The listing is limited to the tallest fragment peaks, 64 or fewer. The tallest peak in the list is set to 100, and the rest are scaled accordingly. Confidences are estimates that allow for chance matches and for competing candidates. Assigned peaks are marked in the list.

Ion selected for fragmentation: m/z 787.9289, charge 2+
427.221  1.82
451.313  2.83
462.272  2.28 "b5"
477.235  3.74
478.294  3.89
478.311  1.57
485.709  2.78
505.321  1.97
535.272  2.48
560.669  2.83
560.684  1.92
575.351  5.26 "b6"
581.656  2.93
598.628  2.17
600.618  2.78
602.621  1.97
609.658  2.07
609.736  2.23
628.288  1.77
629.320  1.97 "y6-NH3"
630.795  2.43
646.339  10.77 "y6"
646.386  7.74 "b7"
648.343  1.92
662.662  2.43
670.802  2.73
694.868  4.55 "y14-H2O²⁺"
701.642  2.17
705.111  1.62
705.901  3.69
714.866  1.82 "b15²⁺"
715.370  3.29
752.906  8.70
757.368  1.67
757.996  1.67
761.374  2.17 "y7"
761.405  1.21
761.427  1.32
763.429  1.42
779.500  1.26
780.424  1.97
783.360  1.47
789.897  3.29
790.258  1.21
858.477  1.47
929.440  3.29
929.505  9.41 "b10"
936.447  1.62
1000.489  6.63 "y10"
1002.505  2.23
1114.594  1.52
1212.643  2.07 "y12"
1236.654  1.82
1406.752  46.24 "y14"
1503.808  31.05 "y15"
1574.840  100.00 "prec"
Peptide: APPPVLAPADPHAGHK
Match probability: 0.99
Mods: none; Precursor error: +4.3 ppm

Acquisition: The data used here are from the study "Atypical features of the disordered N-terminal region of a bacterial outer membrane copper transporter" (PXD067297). The sample was obtained from Caulobacter vibrioides NA1000. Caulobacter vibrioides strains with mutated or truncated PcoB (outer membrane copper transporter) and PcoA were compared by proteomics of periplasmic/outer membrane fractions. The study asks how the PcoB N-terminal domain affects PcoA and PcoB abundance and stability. Recorded for this sample: strain: NA1000; medium: PYE. Digestion enzyme: trypsin. The experiment used timsTOF Pro as its mass spectrometer.